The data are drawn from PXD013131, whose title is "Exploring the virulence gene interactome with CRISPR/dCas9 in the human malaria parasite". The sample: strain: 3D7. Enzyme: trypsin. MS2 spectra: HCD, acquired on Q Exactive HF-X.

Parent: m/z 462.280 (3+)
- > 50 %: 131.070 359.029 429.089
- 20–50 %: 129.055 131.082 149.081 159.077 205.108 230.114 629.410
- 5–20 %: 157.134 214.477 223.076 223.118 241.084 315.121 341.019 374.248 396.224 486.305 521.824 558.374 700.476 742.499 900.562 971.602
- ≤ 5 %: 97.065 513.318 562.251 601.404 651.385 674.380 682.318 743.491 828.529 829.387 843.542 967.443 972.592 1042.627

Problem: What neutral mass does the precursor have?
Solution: Computed: 1383.818 Da. Method: (m/z − 1.00728) × 3.

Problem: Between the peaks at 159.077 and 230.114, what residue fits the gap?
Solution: The step is 71.037; alanine (A) has residue mass 71.037 and matches it.

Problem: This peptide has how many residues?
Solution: The peptide has 15 residues.

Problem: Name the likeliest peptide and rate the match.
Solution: SAALAAGTIAAIAKR
Reliability: very high, 99%

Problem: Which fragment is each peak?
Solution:
131.082,a2+
159.077,b2+
230.114,b3+
374.248,y3+
396.224,b5-H2O+
486.305,y10++
521.824,y11++
558.374,y5+
629.410,y6+
742.499,y7+
843.542,y8+
900.562,y9+
971.602,y10+
1042.627,y11+